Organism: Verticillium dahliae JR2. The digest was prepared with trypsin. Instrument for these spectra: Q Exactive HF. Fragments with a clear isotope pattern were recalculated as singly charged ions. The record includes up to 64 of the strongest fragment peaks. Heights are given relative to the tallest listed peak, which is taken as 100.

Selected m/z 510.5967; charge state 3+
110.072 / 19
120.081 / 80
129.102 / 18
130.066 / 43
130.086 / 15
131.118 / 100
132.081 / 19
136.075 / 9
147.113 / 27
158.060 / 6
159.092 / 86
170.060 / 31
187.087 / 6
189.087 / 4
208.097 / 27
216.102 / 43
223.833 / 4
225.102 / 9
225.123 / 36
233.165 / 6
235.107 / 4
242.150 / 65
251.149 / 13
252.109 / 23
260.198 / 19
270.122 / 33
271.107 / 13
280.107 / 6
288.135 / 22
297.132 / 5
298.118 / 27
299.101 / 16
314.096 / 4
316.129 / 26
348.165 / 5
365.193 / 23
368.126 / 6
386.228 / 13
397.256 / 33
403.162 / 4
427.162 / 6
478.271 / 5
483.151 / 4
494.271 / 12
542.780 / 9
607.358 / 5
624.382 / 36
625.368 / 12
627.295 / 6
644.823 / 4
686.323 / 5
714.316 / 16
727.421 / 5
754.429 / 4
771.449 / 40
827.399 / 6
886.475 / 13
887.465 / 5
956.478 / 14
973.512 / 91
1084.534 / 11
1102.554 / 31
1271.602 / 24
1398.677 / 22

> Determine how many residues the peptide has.
12 residues in total.

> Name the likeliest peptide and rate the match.
LQWESDFLNHLK, probability 0.99

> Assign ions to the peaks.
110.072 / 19 [imm H]
120.081 / 80 [imm F]
129.102 / 18 [y1-H2O]
130.066 / 43 [unknown]
130.086 / 15 [y1-NH3]
131.118 / 100 [unknown]
132.081 / 19 [unknown]
136.075 / 9 [unknown]
147.113 / 27 [y1]
158.060 / 6 [unknown]
159.092 / 86 [imm W]
170.060 / 31 [unknown]
187.087 / 6 [unknown]
189.087 / 4 [unknown]
208.097 / 27 [unknown]
216.102 / 43 [unknown]
223.833 / 4 [unknown]
225.102 / 9 [unknown]
225.123 / 36 [b2-NH3]
233.165 / 6 [unknown]
235.107 / 4 [unknown]
242.150 / 65 [b2]
251.149 / 13 [int(HL)]
252.109 / 23 [int(NH)]
260.198 / 19 [y2]
270.122 / 33 [unknown]
271.107 / 13 [unknown]
280.107 / 6 [unknown]
288.135 / 22 [int(WE-CO)]
297.132 / 5 [unknown]
298.118 / 27 [int(WE-H2O)]
299.101 / 16 [unknown]
314.096 / 4 [unknown]
316.129 / 26 [int(WE)]
348.165 / 5 [unknown]
365.193 / 23 [int(LNH)]
368.126 / 6 [unknown]
386.228 / 13 [y6^2+]
397.256 / 33 [y3]
403.162 / 4 [int(WES)]
427.162 / 6 [unknown]
478.271 / 5 [unknown]
483.151 / 4 [unknown]
494.271 / 12 [y4-NH3]
542.780 / 9 [y9-H2O^2+]
607.358 / 5 [y5-NH3]
624.382 / 36 [y5]
625.368 / 12 [unknown]
627.295 / 6 [unknown]
644.823 / 4 [y10^2+]
686.323 / 5 [unknown]
714.316 / 16 [unknown]
727.421 / 5 [unknown]
754.429 / 4 [y6-NH3]
771.449 / 40 [y6]
827.399 / 6 [unknown]
886.475 / 13 [y7]
887.465 / 5 [unknown]
956.478 / 14 [y8-NH3]
973.512 / 91 [y8]
1084.534 / 11 [y9-H2O]
1102.554 / 31 [y9]
1271.602 / 24 [y10-NH3]
1398.677 / 22 [y11-H2O]

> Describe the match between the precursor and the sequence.
Compared with the calculated m/z (510.5964), the error amounts to +0.6 ppm.